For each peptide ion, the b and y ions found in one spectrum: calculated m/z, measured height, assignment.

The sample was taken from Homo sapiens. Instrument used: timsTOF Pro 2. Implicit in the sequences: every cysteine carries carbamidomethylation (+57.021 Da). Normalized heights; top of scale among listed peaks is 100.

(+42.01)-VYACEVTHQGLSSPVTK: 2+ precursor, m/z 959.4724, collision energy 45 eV
248.1605 | 56 = y2
305.1496 | 65 = b2
444.2816 | 74 = y4
536.2173 | 61 = b4
665.2599 | 61 = b5
764.3284 | 41 = b6
788.4512 | 39 = y8
865.3760 | 100 = b7
916.5098 | 57 = y9
1002.4349 | 53 = b8
1053.5687 | 24 = y10
1154.6165 | 35 = y11
1187.5150 | 25 = b10
1253.6848 | 38 = y12
1382.7274 | 21 = y13

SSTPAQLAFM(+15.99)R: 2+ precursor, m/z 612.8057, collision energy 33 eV
322.1544 | 25 = y2
373.1718 | 20 = b4
444.2089 | 15 = b5
469.2228 | 18 = y3
540.2599 | 72 = y4
572.2675 | 15 = b6
653.3439 | 63 = y5
685.3515 | 19 = b7
756.3887 | 14 = b8
781.4025 | 71 = y6
852.4396 | 33 = y7
949.4924 | 100 = y8
1050.4924 | 16 = b10
1050.5400 | 13 = y9

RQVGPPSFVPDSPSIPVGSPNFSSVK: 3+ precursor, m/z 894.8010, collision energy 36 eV
384.2354 | 69 = b3
559.7957 | 24 = y11^2
567.3137 | 42 = y5
616.3377 | 81 = y12^2
634.3251 | 41 = b12^2
708.3801 | 55 = y14^2
782.9095 | 68 = b15^2
857.9360 | 100 = y17^2
907.4702 | 31 = y18^2
922.4629 | 26 = y9
968.5312 | 36 = b9
1021.5313 | 70 = y10
1118.5841 | 52 = y11
1231.6681 | 28 = y12
1267.6429 | 56 = b12
1415.7529 | 35 = y14

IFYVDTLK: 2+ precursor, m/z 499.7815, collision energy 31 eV
261.1598 | 67 = b2
361.2445 | 81 = y3
424.2231 | 75 = b3
476.2715 | 81 = y4
575.3399 | 61 = y5
738.4033 | 100 = y6
739.3661 | 54 = b6
885.4716 | 68 = y7

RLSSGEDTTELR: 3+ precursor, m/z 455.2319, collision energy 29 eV
288.2030 | 87 = y2
357.2245 | 55 = b3
417.2456 | 35 = y3
444.2565 | 100 = b4
460.7196 | 33 = y8^2
474.2251 | 54 = b9^2
501.2780 | 42 = b5
518.2933 | 65 = y4
619.3409 | 46 = y5
630.3206 | 40 = b6
734.3679 | 60 = y6
745.3475 | 18 = b7
846.3952 | 45 = b8
863.4105 | 26 = y7

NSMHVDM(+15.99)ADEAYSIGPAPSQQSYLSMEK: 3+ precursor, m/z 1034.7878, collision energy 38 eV
276.1554 | 57 = y2
407.1959 | 52 = y3
494.2279 | 55 = y4
569.2501 | 41 = b5
573.7131 | 29 = b10^2
607.3120 | 41 = y5
609.2317 | 61 = b11^2
649.3083 | 69 = y11^2
684.2770 | 58 = b6
684.8268 | 43 = y12^2
690.7634 | 51 = b12^2
733.3532 | 61 = y13^2
734.2794 | 61 = b13^2
761.8640 | 94 = y14^2
770.3753 | 83 = y6
790.8214 | 40 = b14^2
818.4060 | 45 = y15^2
819.3322 | 100 = b15^2
857.4073 | 49 = y7
861.9220 | 57 = y16^2
867.8585 | 43 = b16^2
902.3495 | 37 = b8
903.3771 | 29 = b17^2
943.4537 | 39 = y17^2
985.4659 | 25 = y8
1017.3765 | 38 = b9
1059.4487 | 35 = b20^2
1146.4191 | 40 = b10
1217.4562 | 17 = b11
1297.6093 | 25 = y11
1305.0677 | 31 = b24^2
1380.5195 | 13 = b12
1451.1406 | 45 = y26^2
1465.6991 | 16 = y13
1467.5515 | 32 = b13
1522.7206 | 31 = y14
1580.6356 | 27 = b14

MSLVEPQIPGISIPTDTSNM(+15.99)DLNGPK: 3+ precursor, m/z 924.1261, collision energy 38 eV
332.1638 | 70 = b3
431.2323 | 99 = b4
452.7133 | 82 = y8^2
528.3140 | 56 = y5
546.7531 | 81 = y10^2
560.2748 | 36 = b5
703.3168 | 100 = y13^2
785.3862 | 53 = b7
898.4703 | 72 = b8
904.4193 | 54 = y8
936.9540 | 62 = y18^2
1106.0518 | 50 = y21^2
1252.6606 | 40 = b12
1308.5736 | 64 = y12
1365.7446 | 38 = b13
1405.6263 | 47 = y13

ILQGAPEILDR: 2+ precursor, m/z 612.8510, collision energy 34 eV
227.1754 | 20 = b2
290.1459 | 19 = y2
355.2340 | 23 = b3
403.2299 | 19 = y3
412.2554 | 30 = b4
516.3140 | 19 = y4
580.3453 | 7 = b6
645.3566 | 16 = y5
709.3879 | 14 = b7
742.4094 | 85 = y6
813.4465 | 19 = y7
870.4680 | 100 = y8
998.5266 | 15 = y9
1111.6106 | 17 = y10

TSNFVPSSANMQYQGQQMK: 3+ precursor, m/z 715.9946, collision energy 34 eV
278.1533 | 52 = y2
303.1299 | 68 = b3
406.2119 | 57 = y3
441.7105 | 64 = y7^2
450.1983 | 63 = b4
549.2667 | 50 = b5
571.2601 | 91 = y9^2
591.2919 | 51 = y5
628.2816 | 91 = y10^2
646.3195 | 31 = b6
719.3505 | 90 = y6
733.3515 | 40 = b7
799.3585 | 75 = y14^2
848.8927 | 34 = y15^2
882.4138 | 100 = y7
891.4207 | 44 = b9
979.4484 | 53 = y17^2
1005.4636 | 41 = b10
1010.4724 | 56 = y8
1136.5040 | 30 = b11
1255.5558 | 23 = y10

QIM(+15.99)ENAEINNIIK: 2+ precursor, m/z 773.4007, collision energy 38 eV
242.1499 | 57 = b2
373.2809 | 91 = y3
487.3239 | 54 = y4
518.2279 | 67 = b4
601.3668 | 65 = y5
703.3079 | 56 = b6
714.4509 | 100 = y6
843.4935 | 56 = y7
914.5306 | 50 = y8
945.4346 | 31 = b8
1028.5735 | 54 = y9
1059.4775 | 22 = b9
1157.6161 | 65 = y10
1173.5205 | 24 = b10
1304.6515 | 65 = y11
1417.7356 | 55 = y12

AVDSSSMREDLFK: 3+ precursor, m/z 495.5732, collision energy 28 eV
294.1812 | 54 = y2
407.2653 | 43 = y3
556.7739 | 76 = y9^2
600.2899 | 38 = y10^2
657.8033 | 100 = y11^2
707.3376 | 67 = y12^2
1112.5405 | 26 = y9
1314.5995 | 25 = y11

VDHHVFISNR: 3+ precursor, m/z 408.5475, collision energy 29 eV
352.1616 | 38 = b3
376.1939 | 35 = y3
436.7405 | 53 = y7^2
468.2403 | 33 = b8^2
489.2205 | 26 = b4
489.2780 | 59 = y4
505.2700 | 43 = y8^2
588.2889 | 43 = b5
636.3464 | 100 = y5
735.3573 | 36 = b6
735.4148 | 36 = y6
872.4737 | 20 = y7

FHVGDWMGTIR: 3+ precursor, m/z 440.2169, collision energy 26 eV
384.2030 | 43 = b3
389.2507 | 26 = y3
441.2245 | 35 = b4
446.2722 | 87 = y4
516.2238 | 61 = b9^2
556.2514 | 75 = b5
577.3126 | 47 = y5
742.3307 | 100 = b6